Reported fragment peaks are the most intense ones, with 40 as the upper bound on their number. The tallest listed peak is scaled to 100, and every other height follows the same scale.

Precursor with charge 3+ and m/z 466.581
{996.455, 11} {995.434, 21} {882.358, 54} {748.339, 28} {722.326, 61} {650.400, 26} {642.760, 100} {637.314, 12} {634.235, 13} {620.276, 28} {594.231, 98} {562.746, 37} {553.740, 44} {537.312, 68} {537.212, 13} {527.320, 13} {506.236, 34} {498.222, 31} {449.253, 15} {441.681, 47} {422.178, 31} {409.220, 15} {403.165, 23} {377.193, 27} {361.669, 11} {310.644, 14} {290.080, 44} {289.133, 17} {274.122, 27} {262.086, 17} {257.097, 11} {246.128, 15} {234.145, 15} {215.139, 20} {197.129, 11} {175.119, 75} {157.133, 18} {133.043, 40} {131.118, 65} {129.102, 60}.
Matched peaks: 537.312 -> y4 | 650.400 -> y5 +L | 377.193 -> b3 +RGY | 506.236 -> b4 +E | 620.276 -> b5 +N | 310.644 -> b5^2 | 748.339 -> b6 +Q | 129.102 -> y1-18 | 449.253 -> y3-17
Match: RGYENQLAYRK
Probability: 99%
Source protein: Complement component c3b, tandem duplicate 1 (LOC127354096, A0A8C4GSL5) | Taxon: Dicentrarchus labrax | Residues the ladder does not order: R1-Y3, A8-K11
Probable second peptide in the scan: LC(+57.02)ELC(+57.02)KGDC(+57.02)SR, charge 3, m/z 466.54; its peaks: 175.119 -> y1 | 274.122 -> b2 | 403.165 -> b3 | 537.212 -> y4 | 594.231 -> y5 | 722.326 -> y6 | 882.358 -> y7

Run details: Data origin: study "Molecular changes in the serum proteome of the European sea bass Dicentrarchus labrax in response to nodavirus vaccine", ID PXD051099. organism=Dicentrarchus labrax. The sample: material: blood serum. Proteolytic enzyme: trypsin. Instrument: Orbitrap Exploris 480.